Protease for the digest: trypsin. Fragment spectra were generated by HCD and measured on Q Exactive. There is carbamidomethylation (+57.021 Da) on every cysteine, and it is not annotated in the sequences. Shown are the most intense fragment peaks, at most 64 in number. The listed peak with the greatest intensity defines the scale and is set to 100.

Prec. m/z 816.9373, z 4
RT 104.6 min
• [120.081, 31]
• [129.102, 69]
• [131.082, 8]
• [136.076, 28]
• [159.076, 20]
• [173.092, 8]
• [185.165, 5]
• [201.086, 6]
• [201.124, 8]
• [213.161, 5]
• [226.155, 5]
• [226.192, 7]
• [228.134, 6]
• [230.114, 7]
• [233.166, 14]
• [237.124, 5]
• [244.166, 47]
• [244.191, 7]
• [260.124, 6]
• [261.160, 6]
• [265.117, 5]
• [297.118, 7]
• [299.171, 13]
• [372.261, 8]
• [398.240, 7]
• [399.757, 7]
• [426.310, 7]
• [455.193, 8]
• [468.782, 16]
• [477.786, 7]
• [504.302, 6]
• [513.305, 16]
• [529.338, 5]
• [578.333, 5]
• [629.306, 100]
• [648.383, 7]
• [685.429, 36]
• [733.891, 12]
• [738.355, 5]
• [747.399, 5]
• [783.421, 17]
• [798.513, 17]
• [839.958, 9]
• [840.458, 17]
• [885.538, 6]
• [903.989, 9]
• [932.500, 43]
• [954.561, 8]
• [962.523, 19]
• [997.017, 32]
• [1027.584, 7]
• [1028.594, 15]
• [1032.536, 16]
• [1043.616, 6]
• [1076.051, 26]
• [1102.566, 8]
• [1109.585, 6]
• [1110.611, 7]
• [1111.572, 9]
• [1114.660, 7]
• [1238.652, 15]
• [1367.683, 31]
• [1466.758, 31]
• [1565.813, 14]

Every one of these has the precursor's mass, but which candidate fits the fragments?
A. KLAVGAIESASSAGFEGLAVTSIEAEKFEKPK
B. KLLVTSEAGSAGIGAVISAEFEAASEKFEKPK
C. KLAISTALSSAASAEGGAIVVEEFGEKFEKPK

(C)

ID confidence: firm, 99%
Matched peaks: 244.166: y2, 372.261: y3, 648.383: y5, 962.523: y8, 1109.585: y9, 1238.652: y10, 1367.683: y11, 1466.758: y12, 733.891: y12^2+, 1565.813: y13, 783.421: y13^2+, 839.958: y14^2+, 903.989: y16^2+, 932.500: y17^2+, 997.017: y18^2+, 1032.536: y19^2+, 1076.051: y20^2+, 1111.572: y21^2+, 426.310: b4, 685.429: b7, 798.513: b8, 399.757: b8^2+, 885.538: b9, 1043.616: b11, 1114.660: b12, 129.102: y1-H2O, 226.155: y2-H2O, 1102.566: y21-H2O^2+, 954.561: b10-H2O, 477.786: b10-H2O^2+, 513.305: b11-H2O^2+, 131.082: SA-CO internal, 159.076: SA internal, 173.092: TA internal, 185.165: IV-CO internal, 201.086: AE internal, 201.124: IS internal, 213.161: IV internal, 230.114: SAA internal, 260.124: STA internal, 299.171: GGAI internal, 120.081: Imm-F, 840.458: y14^2+ iso1